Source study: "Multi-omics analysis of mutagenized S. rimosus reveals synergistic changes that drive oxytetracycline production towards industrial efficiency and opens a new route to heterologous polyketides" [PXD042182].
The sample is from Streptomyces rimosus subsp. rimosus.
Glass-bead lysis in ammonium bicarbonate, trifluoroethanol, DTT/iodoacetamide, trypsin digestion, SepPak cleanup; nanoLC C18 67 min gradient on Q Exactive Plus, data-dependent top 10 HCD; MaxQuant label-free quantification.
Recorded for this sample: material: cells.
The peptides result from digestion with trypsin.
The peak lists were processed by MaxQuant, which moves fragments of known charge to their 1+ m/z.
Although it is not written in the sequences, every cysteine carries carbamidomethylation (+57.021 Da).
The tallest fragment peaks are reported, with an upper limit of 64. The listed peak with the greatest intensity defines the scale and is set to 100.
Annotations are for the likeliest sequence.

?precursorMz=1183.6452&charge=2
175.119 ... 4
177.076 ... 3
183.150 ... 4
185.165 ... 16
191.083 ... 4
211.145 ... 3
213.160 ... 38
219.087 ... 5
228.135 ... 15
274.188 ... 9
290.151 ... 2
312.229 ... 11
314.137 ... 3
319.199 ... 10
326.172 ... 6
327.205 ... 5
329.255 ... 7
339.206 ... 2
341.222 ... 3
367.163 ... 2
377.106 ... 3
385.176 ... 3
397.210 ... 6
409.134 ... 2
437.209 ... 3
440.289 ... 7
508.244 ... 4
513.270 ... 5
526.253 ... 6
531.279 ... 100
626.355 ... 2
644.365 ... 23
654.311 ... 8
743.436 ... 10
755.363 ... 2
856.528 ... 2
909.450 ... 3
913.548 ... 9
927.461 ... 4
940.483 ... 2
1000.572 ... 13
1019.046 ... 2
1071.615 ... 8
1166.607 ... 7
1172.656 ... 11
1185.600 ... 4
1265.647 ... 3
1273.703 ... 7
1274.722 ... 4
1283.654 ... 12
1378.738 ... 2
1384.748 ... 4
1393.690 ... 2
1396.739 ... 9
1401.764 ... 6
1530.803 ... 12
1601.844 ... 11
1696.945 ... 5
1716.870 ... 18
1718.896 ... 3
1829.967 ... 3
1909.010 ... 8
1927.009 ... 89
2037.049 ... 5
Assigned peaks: 531.279 [y5] | 1927.009 [y19] | 213.160 [b2] | 644.365 [y6] | 1716.870 [y17] | 185.165 [a2] | 228.135 [VQ internal] | 1000.572 [y10] | 1530.803 [y15] | 312.229 [b3] | 1172.656 [y12] | 1601.844 [y16] | 743.436 [y7] | 319.199 [y3] | 1909.010 [y19-H2O] | 1071.615 [y11] | 654.311 [PLDAEQ internal] | 440.289 [b4] | 1273.703 [y13] | 397.210 [PLDA internal] | 326.172 [PLD internal] | 1401.764 [y14] | 526.253 [PLDAE internal] | 513.270 [y5-H2O] | 2037.049 [y20-H2O] | 327.205 [VVQ internal] | 1384.748 [y14-NH3] | 183.150 [PL-CO internal] | 1829.967 [y18] | 314.137 [PDT internal] | 211.145 [PL internal] | 385.176 [PDTA internal] | 339.206 [QPL internal] | 626.355 [y6-H2O]
Potential peptides:
- IVVQPLDAEQTTASGLVIPDTAK | 0.99
Mods: none; Elemental formula: C104H176N26O36; Calculated mass: 2365.2741 Da; Error: +0.8 ppm; Explained intensity: 79%; Bond coverage: 16 of 22; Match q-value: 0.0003; Species: Streptomyces rimosus; Order not shown by the fragments: I1-V2, S14-L16, P19-D20, T21-K23